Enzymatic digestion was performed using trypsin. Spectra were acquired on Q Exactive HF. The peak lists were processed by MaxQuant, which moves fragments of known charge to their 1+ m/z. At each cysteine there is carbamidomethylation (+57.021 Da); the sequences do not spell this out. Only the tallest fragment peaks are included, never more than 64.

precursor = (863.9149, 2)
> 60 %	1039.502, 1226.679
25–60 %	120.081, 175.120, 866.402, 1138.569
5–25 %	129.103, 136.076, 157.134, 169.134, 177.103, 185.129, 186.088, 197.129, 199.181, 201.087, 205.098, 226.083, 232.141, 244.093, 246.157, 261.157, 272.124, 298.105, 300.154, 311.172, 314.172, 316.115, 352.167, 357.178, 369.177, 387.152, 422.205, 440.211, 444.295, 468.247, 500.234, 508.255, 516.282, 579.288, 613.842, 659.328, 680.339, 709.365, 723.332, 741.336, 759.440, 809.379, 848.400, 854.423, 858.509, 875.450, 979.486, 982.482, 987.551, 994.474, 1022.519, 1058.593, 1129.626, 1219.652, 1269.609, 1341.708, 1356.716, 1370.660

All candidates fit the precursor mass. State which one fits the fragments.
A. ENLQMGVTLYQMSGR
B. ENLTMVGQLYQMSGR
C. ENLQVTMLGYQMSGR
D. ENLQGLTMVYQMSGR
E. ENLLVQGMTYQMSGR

B, ENLTMVGQLYQMSGR. Tally of matched b and y ions: 7 for A, 11 for B, 6 for C, 6 for D and 6 for E.

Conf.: firm
What each peak is:
136.076 Y immonium
175.120 y1
226.083 b2-18
232.141 y2
244.093 b2
357.178 b3
440.211 b4-18
723.332 y6-18
741.336 y6
854.423 y7
982.482 y8
1039.502 y9
1138.569 y10
1269.609 y11
1370.660 y12